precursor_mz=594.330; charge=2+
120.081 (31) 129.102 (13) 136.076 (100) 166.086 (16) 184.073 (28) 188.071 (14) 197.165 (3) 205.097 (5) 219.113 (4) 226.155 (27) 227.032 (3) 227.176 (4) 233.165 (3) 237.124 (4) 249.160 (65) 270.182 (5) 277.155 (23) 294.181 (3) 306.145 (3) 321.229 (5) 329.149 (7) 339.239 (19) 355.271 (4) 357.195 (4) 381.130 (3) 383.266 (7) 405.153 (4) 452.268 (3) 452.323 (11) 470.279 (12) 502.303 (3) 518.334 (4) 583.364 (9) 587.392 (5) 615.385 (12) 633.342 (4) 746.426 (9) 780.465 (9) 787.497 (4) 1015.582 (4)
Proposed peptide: LYMPKLLYF
Confidence: confident
Not ruled out: n/a
Elemental formula: C61H90N10O12S
Monoisotopic mass: 1186.6460 Da
Matched intensity: 72%
Protein match: Epidermal retinol dehydrogenase 2 (SDR16C5, Q8N3Y7)
Position in protein: 265-273
Organism: Homo sapiens
Fragment ions:
166.086  y1
329.149  y2
780.465  y6
277.155  b2
633.342  b5
746.426  b6
249.160  a2
226.155  PK internal
227.176  LL internal
339.239  PKL internal
355.271  KLL internal
357.195  MPK internal
452.323  PKLL internal
470.279  MPKL internal
518.334  KLLY internal
615.385  PKLLY internal
120.081  imm. F
136.076  imm. Y

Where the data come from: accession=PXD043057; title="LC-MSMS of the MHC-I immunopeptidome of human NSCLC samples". The sample is from Homo sapiens. Conditions of this sample: material: lung tumor tissue; clinical group: non-small cell lung carcinoma; extract: MHC class I immunoprecipitation (W6/32), eluted peptides. The peptides were not produced by a protease digestion step. The measurements were made on orbitrap.